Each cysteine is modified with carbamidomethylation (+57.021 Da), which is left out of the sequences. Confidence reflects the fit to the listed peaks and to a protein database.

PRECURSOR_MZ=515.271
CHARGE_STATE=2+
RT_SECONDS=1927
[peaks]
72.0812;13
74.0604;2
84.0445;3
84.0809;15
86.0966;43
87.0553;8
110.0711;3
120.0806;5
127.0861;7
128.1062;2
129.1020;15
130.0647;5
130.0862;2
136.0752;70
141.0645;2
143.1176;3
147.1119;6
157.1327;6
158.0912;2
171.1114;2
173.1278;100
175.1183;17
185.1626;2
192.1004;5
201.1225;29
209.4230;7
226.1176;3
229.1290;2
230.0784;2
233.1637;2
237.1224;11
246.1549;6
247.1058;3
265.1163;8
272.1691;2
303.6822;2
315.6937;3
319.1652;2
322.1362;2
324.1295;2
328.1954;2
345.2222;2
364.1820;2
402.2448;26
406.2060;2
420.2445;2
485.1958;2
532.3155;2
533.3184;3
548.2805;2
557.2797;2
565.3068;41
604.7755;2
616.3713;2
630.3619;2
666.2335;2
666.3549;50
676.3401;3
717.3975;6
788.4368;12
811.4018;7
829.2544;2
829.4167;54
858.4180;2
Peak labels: y1 at 175.1183, y2 at 246.1549, y3 at 345.2222, y4 at 402.2448, y5 at 565.3068, y6 at 666.3549, y7 at 829.4167, b2 at 201.1225, b3 at 364.1820, y1-NH3 at 158.0912, y2-NH3 at 229.1290, y3-NH3 at 328.1954, y5-NH3 at 548.2805, y7-H2O at 811.4018, y7-H2O(2+) at 406.2060, a2 at 173.1278, VA-CO internal at 143.1176, VA internal at 171.1114, YT-CO internal at 237.1224, YT-H2O internal at 247.1058, YT internal at 265.1163, TYG internal at 322.1362, Imm-V at 72.0812, Imm-T at 74.0604, Imm-L/I at 86.0966, Imm-Y at 136.0752
Best match: SLYTYGVAR (very high)
Chemical formula: C47H72N12O14
Matched intensity: 76%
Bonds covered: 7 of 8
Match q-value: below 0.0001
Neutral mass: 1028.527 Da
Order not shown by the fragments: S1-L2

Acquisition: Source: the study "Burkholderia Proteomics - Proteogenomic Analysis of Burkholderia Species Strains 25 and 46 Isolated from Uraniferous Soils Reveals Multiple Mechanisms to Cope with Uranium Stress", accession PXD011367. Sample species: Burkholderia sp. H5.7(2011). Sample conditions: strain: SRS-46; genome: SAMN08567954; material: cells; treatment: untreated (no uranium); dose: 0 µM uranium; time: 1 day; medium: 4 M medium with 0.04% yeast extract. Digestion protease: trypsin. Run on Q Exactive.